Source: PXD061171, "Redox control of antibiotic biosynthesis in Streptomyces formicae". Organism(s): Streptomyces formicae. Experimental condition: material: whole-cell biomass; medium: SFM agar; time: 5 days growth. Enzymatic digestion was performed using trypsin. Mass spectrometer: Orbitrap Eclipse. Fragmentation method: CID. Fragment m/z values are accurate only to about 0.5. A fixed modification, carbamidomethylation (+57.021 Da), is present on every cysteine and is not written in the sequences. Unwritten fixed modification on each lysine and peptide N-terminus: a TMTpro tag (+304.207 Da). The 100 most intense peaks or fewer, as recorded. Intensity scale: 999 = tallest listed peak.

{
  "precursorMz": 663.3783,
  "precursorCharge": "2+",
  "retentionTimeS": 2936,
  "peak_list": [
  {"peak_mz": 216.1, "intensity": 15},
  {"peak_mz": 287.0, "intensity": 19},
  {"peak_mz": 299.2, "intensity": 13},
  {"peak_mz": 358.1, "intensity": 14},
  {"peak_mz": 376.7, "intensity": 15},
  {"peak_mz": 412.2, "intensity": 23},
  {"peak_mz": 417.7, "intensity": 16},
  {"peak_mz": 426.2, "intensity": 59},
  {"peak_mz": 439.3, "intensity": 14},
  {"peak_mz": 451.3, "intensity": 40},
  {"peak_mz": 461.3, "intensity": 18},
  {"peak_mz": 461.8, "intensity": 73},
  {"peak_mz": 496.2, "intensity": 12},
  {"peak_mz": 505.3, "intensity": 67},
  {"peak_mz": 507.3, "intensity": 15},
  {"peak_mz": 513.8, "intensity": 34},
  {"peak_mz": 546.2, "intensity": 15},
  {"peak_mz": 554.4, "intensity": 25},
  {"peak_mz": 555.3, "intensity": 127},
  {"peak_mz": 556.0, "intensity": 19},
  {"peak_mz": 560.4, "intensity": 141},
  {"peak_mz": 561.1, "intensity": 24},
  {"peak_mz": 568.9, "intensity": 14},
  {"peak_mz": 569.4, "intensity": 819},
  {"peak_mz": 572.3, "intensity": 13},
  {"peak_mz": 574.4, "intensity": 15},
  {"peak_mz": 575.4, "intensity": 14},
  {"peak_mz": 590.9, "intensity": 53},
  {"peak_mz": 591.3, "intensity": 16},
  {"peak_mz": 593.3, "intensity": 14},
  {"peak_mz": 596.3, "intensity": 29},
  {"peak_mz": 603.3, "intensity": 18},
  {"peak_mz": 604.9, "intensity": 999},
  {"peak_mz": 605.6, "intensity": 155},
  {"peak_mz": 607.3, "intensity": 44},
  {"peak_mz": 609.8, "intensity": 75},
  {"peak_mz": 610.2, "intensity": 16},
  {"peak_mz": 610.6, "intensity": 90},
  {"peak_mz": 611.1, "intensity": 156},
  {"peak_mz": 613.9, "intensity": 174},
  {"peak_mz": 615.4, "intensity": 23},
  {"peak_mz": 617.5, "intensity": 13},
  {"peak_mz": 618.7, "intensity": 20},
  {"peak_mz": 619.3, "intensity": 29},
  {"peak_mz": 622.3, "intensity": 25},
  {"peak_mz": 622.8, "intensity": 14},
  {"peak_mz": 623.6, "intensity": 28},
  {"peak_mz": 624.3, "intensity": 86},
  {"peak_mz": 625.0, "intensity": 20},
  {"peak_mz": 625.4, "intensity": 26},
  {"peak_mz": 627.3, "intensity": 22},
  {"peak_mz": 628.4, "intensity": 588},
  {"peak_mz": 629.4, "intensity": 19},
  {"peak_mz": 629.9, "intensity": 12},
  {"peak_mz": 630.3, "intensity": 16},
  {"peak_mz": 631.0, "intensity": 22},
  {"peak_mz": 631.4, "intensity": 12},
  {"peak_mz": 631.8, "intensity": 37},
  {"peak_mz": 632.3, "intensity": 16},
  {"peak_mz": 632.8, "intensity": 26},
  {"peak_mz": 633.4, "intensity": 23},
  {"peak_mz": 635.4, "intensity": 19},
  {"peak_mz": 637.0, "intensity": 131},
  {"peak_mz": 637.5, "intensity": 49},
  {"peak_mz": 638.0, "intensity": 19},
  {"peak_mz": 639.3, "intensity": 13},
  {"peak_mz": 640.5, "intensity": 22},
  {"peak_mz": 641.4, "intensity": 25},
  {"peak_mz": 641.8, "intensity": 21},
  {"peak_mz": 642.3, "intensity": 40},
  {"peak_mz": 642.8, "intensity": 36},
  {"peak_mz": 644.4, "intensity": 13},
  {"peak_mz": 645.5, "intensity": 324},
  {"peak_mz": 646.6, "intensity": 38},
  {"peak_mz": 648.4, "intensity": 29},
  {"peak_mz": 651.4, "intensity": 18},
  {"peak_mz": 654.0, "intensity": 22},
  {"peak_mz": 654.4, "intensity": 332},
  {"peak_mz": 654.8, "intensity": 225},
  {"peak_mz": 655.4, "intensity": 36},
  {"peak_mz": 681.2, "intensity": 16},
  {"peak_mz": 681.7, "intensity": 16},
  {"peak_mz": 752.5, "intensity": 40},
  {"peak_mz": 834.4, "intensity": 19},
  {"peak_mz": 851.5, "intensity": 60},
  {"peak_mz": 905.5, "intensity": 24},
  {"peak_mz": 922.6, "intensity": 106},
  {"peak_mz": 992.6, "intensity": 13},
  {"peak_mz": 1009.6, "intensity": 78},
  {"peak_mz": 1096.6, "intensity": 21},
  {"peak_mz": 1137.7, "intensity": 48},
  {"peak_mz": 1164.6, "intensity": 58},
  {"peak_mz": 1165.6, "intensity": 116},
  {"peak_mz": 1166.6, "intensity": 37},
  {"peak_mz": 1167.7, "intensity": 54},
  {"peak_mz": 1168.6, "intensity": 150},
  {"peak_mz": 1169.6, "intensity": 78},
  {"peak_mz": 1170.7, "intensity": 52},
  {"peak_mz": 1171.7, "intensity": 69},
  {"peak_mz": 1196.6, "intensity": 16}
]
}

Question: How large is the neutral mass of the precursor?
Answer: Result 1324.742 Da; calc: (m/z − 1.00728) × 2.

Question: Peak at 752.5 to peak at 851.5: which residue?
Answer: Between the peaks lies a gap of 99.0, matching valine (V), for which the residue mass is 99.1.

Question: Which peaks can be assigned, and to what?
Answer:
| m/z | ion |
|---|---|
| 752.5 | b(4)+ |
| 851.5 | b(5)+ +V |
| 922.6 | b(6)+ +A |
| 1009.6 | b(7)+ +S |
| 1137.7 | b(8)+ +Q |
| 569.4 | b(8)++ |
| 604.9 | b(9)++ +A |
| 905.5 | b(6)-NH3+ |
| 560.4 | b(8)-H2O++ |
| 654.4 | prec-H2O++ |

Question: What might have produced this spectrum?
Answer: RGAYVASQAV - firm, 98%

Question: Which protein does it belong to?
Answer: Lipoyl synthase (lipA, A0A291Q653), residues 302 to 311.

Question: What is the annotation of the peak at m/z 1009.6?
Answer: The peak at m/z 1009.6 is assigned to b(7)+, which represents the first 7 residues (RGAYVAS), charge 1+.